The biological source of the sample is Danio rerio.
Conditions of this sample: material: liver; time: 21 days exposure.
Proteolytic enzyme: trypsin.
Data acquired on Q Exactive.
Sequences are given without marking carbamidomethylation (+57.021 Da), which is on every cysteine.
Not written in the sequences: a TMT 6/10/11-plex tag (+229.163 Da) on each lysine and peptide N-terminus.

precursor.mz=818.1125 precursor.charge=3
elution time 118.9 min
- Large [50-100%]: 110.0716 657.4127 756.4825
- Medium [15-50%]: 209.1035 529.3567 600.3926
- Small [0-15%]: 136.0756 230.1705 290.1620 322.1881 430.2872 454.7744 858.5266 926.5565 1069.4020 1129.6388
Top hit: ISVAGVTSANVEYLAHAIHAVT, fairly high
Precursor mass error: -6.8 ppm; Bonds covered: 6 of 21; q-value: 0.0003; Termini: one end was not made by the enzyme
Peak assignments:
* 430.29 = b2
* 529.36 = b3
* 600.39 = b4
* 657.41 = b5
* 756.48 = b6
* 1129.64 = b10
* 926.56 = b8-H2O
* 209.10 = int AH
* 322.19 = int LAH
* 110.07 = immonium H
* 136.08 = immonium Y
* 230.17 = whole tag